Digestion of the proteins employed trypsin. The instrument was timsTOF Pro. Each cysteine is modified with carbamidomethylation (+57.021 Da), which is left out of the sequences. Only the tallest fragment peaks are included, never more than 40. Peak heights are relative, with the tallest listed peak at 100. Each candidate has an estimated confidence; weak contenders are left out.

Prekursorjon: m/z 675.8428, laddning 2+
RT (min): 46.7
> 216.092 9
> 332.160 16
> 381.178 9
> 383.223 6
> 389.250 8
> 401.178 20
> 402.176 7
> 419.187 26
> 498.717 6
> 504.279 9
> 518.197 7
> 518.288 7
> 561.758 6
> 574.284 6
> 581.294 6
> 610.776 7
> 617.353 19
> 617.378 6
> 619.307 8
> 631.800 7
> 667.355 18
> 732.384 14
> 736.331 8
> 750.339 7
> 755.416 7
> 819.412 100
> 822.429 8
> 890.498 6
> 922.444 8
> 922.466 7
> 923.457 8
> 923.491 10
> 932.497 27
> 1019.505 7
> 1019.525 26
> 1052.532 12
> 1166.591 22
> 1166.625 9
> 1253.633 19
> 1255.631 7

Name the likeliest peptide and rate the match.
PSFSISDVETIR (confident, 99%)

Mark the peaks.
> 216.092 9 [n/a]
> 332.160 16 [b3]
> 381.178 9 [n/a]
> 383.223 6 [n/a]
> 389.250 8 [y3]
> 401.178 20 [b4-H2O]
> 402.176 7 [n/a]
> 419.187 26 [b4]
> 498.717 6 [n/a]
> 504.279 9 [n/a]
> 518.197 7 [n/a]
> 518.288 7 [y4]
> 561.758 6 [n/a]
> 574.284 6 [n/a]
> 581.294 6 [n/a]
> 610.776 7 [n/a]
> 617.353 19 [y5]
> 617.378 6 [n/a]
> 619.307 8 [b6]
> 631.800 7 [n/a]
> 667.355 18 [n/a]
> 732.384 14 [y6]
> 736.331 8 [n/a]
> 750.339 7 [n/a]
> 755.416 7 [n/a]
> 819.412 100 [y7]
> 822.429 8 [n/a]
> 890.498 6 [n/a]
> 922.444 8 [n/a]
> 922.466 7 [n/a]
> 923.457 8 [n/a]
> 923.491 10 [n/a]
> 932.497 27 [y8]
> 1019.505 7 [n/a]
> 1019.525 26 [y9]
> 1052.532 12 [n/a]
> 1166.591 22 [y10]
> 1166.625 9 [n/a]
> 1253.633 19 [y11]
> 1255.631 7 [n/a]